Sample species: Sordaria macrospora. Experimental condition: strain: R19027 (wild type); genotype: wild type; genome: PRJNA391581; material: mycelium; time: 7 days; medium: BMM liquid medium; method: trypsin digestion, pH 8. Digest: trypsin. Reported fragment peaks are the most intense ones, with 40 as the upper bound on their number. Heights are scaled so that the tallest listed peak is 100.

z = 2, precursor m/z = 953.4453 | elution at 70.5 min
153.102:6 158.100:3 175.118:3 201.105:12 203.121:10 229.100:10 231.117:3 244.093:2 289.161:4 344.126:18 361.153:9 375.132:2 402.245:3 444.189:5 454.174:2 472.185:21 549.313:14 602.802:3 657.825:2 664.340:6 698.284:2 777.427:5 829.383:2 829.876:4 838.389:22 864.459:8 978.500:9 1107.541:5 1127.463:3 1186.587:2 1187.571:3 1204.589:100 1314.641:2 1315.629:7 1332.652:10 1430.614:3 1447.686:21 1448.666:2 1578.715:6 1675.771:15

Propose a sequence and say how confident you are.
* MVPMDQPENSLDFLNR, probability 0.99

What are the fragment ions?
- y10, 1204.59
- y14++, 838.39
- y12, 1447.69
- internal PMDQ, 472.19
- internal PMD, 344.13
- y14, 1675.77
- y4, 549.31
- internal PM-CO, 201.11
- a2, 203.12
- internal PM, 229.10
- y11, 1332.65
- y8, 978.50
- y7, 864.46
- y11-NH3, 1315.63
- y5, 664.34
- y13, 1578.72
- y9, 1107.54
- y6, 777.43
- y14-NH3++, 829.88
- y2, 289.16
- y3, 402.25
- y10-NH3, 1187.57
- b2, 231.12
- y10++, 602.80
- y1, 175.12
- internal MDQ, 375.13
- y10-H2O, 1186.59
- internal DQ, 244.09
- y11-H2O++, 657.83
- internal PMDQPE, 698.28
- y11-H2O, 1314.64
- y14-H2O++, 829.38

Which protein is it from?
Carboxypeptidase (SMACR_01911, A0A8S8ZX07), residues 530 to 545.

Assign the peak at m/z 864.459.
The ion at m/z 864.459 is y7, corresponding to the last 7 residues (SLDFLNR), charge 1+.

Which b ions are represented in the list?
b2.